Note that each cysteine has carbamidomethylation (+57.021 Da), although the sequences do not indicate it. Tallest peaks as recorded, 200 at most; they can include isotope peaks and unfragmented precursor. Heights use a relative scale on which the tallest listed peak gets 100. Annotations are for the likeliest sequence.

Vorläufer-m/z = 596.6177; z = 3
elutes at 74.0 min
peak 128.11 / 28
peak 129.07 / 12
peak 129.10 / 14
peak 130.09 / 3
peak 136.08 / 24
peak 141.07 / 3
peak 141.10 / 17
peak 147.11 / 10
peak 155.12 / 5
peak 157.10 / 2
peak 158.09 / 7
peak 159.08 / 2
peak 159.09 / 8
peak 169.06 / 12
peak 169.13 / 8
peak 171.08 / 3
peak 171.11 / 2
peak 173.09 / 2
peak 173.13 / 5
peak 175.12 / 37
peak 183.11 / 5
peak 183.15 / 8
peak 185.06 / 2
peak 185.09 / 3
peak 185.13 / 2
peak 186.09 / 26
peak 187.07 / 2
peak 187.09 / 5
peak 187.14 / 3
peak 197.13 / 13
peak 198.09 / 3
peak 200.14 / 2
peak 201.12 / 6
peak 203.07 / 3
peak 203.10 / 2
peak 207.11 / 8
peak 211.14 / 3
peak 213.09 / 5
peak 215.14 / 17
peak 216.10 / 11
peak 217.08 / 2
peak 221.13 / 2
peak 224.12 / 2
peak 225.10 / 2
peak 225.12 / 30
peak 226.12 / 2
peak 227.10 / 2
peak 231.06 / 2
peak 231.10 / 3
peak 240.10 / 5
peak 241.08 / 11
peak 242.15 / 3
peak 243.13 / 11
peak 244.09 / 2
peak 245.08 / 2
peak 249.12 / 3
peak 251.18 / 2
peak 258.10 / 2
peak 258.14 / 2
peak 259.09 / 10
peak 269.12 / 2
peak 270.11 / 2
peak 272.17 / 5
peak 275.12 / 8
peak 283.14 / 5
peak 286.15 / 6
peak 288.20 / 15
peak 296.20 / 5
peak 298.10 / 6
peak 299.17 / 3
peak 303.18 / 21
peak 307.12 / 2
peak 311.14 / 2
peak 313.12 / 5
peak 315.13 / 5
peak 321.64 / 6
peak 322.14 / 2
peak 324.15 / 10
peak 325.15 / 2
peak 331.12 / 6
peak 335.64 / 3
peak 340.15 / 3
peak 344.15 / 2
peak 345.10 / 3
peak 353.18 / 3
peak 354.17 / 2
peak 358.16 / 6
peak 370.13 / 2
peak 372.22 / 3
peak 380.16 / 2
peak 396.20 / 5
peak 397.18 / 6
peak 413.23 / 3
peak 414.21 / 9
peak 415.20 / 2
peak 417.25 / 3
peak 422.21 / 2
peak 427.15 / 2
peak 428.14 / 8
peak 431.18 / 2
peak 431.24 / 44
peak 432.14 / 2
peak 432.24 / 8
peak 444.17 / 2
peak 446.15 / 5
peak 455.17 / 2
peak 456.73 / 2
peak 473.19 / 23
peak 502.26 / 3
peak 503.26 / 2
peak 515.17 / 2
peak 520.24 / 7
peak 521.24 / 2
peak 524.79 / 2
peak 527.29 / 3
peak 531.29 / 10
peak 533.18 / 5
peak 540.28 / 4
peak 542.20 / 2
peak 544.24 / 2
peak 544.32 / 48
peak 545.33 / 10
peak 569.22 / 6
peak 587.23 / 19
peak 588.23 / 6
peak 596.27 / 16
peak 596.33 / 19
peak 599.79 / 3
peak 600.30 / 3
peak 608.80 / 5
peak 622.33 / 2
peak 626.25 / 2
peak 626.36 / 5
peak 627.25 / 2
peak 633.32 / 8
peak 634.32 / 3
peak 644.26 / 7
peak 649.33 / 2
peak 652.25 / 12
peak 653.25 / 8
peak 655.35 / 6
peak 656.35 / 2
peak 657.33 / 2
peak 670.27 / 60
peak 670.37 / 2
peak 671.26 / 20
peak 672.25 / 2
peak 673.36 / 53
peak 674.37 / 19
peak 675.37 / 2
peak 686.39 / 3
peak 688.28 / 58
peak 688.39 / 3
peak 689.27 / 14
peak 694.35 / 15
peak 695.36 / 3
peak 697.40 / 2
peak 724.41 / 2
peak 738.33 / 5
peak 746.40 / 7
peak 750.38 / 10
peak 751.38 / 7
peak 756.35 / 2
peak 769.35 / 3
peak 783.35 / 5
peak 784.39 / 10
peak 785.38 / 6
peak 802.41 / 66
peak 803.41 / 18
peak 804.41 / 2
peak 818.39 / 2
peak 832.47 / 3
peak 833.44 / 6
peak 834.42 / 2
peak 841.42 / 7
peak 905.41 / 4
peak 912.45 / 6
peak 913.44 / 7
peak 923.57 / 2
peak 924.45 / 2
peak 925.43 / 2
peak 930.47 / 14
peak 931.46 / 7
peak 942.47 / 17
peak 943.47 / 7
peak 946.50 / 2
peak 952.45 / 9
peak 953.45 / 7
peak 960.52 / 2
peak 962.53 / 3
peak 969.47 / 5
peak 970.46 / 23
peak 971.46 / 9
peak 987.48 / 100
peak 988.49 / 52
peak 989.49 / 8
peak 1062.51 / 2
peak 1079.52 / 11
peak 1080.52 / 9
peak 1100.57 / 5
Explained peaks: 175.12: y1 +R | 303.18: y2 +Q | 431.24: y3 +Q | 544.32: y4 +I | 673.36: y5 +E | 802.41: y6 +E | 930.47: y7 +Q | 987.48: y8 +G | 1100.57: y9 +I | 243.13: b2 +[+42.0106]-LS | 358.16: b3 +D | 473.19: b4 +D | 587.23: b5 +N | 688.28: b6 +T | 158.09: y1-NH3 | 286.15: y2-NH3 | 413.23: y3-H2O | 414.21: y3-NH3 | 527.29: y4-NH3 | 655.35: y5-H2O | 912.45: y7-H2O | 913.44: y7-NH3 | 456.73: y7-H2O^2 | 969.47: y8-H2O | 970.46: y8-NH3 | 649.33: y11-H2O^2 | 225.12: b2-H2O | 340.15: b3-H2O | 455.17: b4-H2O | 569.22: b5-H2O | 670.27: b6-H2O | 783.35: b7-H2O | 128.11: a1 | 215.14: a2 | 171.11: internal IG | 185.06: internal SD-H2O | 186.09: internal GQ | 198.09: internal NT-H2O | 203.07: internal SD | 216.10: internal NT | 231.06: internal DD | 231.10: internal EE-CO | 241.08: internal EE-H2O | 242.15: internal IQ | 259.09: internal EE | 299.17: internal IGQ | 313.12: internal DNT-H2O | 315.13: internal GQE | 331.12: internal DNT | 345.10: internal DDN | 444.17: internal GQEE | 446.15: internal DDNT | 432.24: y3+i | 545.33: y4+i | 588.23: b5+i | 674.37: y5+i | 675.37: y5+2i | 803.41: y6+i | 804.41: y6+2i | 971.46: y8-NH3+i | 988.49: y8+i | 989.49: y8+2i
Call: [+42.0106]-LSDDNTIGQEEIQQR
Probability: 0.90
Modifications: acetylation on the N-terminus
Theoretical neutral mass: 1786.8333 Da
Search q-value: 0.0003
From protein: Spectrin alpha chain, non-erythrocytic 1 (Sptan1, P16546)
Location: 1830-1844
Organism: Mus musculus

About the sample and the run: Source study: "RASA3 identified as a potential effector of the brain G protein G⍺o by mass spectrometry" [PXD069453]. Organism of origin: Mus musculus. Conditions of this sample: material: whole brain lysate immunoprecipitate; treatment: anti-Gαo IP, GTPγS; dose: 100 µM nucleotide; extract: gel plug in-gel tryptic digest. The protein sample was treated with trypsin for digestion. MS used: Q Exactive Plus.